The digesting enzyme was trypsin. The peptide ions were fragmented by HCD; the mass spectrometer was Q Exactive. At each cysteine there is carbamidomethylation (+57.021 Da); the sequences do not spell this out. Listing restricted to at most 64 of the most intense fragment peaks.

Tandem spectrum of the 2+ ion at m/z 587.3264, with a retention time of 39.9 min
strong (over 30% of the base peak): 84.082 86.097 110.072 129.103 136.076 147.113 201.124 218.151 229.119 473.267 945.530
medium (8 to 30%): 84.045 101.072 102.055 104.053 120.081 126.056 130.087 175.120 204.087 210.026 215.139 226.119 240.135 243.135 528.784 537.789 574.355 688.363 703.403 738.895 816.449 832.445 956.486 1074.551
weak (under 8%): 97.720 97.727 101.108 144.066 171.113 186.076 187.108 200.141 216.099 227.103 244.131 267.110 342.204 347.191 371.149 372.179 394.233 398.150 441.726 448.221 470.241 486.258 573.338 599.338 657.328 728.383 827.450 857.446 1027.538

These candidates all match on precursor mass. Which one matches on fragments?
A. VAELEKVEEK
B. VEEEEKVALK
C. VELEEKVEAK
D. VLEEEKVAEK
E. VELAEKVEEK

C fits best.

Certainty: firm
Peak annotations: 147.113 [y1], 218.151 [y2], 347.191 [y3], 574.355 [y5], 703.403 [y6], 832.445 [y7], 945.530 [y8], 473.267 [y8^2+], 1074.551 [y9], 537.789 [y9^2+], 229.119 [b2], 342.204 [b3], 728.383 [b6], 827.450 [b7], 956.486 [b8], 1027.538 [b9], 129.103 [y1-H2O], 130.087 [y1-NH3], 200.141 [y2-H2O], 528.784 [y9-H2O^2+], 470.241 [b8-NH3^2+], 201.124 [a2], 215.139 [EL-CO internal], 243.135 [EL internal], 372.179 [ELE internal], 486.258 [EEKV internal], 84.045 [imm(E-H2O)], 84.082 [imm(K-NH3)], 86.097 [imm(L/I)], 101.108 [imm(K)], 102.055 [imm(E)]